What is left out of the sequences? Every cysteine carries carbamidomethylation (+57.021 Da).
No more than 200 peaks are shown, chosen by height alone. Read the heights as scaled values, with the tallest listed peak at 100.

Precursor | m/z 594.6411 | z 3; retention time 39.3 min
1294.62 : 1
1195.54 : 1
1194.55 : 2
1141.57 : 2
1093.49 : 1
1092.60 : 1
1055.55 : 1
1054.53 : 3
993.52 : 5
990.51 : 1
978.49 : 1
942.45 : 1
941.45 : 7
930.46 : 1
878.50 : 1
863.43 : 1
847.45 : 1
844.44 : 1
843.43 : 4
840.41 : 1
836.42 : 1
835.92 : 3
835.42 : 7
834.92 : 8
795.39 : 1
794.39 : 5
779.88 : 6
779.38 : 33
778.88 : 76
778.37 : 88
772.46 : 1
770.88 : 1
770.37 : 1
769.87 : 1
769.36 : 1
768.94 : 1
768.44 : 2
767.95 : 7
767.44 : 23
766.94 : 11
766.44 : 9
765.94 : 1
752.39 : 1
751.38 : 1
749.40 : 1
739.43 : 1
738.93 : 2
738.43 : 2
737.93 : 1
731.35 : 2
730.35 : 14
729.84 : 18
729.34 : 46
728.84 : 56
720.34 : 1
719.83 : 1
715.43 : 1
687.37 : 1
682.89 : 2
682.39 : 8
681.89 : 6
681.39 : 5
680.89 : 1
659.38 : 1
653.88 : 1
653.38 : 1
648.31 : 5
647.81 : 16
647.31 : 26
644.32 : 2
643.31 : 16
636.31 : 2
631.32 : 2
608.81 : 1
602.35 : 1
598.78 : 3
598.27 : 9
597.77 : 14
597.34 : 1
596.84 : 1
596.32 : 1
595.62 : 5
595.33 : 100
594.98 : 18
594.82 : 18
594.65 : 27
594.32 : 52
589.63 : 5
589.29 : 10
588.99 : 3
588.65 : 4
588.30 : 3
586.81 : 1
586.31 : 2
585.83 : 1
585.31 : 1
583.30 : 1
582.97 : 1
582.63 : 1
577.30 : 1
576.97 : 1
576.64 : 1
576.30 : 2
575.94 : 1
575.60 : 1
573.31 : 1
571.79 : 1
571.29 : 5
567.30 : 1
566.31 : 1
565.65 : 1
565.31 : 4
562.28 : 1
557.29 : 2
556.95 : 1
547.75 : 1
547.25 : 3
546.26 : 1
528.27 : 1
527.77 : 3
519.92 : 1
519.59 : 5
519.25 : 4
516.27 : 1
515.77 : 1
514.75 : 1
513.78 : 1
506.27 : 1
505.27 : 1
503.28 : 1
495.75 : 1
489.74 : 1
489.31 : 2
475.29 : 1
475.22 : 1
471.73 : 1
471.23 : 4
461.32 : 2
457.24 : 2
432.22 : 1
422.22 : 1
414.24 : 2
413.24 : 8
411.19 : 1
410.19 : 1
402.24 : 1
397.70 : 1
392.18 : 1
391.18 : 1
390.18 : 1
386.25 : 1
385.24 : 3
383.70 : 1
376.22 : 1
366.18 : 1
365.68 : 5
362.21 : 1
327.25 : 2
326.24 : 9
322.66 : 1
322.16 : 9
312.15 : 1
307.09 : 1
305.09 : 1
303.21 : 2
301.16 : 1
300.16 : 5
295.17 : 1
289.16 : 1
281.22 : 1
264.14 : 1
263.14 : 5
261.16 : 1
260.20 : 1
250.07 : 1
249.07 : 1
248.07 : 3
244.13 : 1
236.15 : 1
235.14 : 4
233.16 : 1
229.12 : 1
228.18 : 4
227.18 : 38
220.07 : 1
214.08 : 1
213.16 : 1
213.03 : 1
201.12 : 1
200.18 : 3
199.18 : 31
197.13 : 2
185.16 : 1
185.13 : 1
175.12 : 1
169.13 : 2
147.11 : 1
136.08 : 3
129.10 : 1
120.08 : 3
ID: LLVYVTDDNLMSDRK
Probability: 0.99
Could also be: none
Error: -0.8 ppm
Cleavages seen: 12 of 14
Measured neutral mass: 1780.901 Da
Residues the ladder does not order: S12-D13
What each peak is: 147.11 y1, 303.21 y2, 505.27 y4, 636.31 y5, 749.40 y6, 863.43 y7, 432.22 y7++, 1093.49 y9, 547.25 y9++, 1194.55 y10, 597.77 y10++, 647.31 y11++, 728.84 y12++, 778.37 y13++, 519.25 y13+++, 834.92 y14++, 556.95 y14+++, 227.18 b2, 326.24 b3, 489.31 b4, 129.10 y1-H2O, 719.83 y12-H2O++, 769.36 y13-H2O++, 769.87 y13-NH3++, 199.18 a2, 461.32 a4, 185.16 internal LV-CO, 201.12 internal VT, 213.16 internal LV, 235.14 internal VY-CO, 263.14 internal VY, 362.21 internal VYV, 376.22 internal LVY, 475.29 internal LVYV, 136.08 imm Y, 200.18 a2 isotope, 228.18 b2 isotope, 236.15 internal VY-CO isotope, 264.14 internal VY isotope, 327.25 b3 isotope, 506.27 y4 isotope, 519.59 y13+++ isotope, 519.92 y13+++ 2nd isotope, 547.75 y9++ isotope, 598.27 y10++ isotope, 598.78 y10++ 2nd isotope, 647.81 y11++ isotope, 648.31 y11++ 2nd isotope, 720.34 y12-H2O++ isotope, 729.34 y12++ isotope, 729.84 y12++ 2nd isotope, 730.35 y12++ 3rd isotope, 770.37 y13-NH3++ isotope, 770.88 y13-NH3++ 2nd isotope, 778.88 y13++ isotope, 779.38 y13++ 2nd isotope, 779.88 y13++ 3rd isotope, 835.42 y14++ isotope, 835.92 y14++ 2nd isotope, 836.42 y14++ 3rd isotope

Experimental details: Acquired with HCD fragmentation. The peptides are synthetic standards.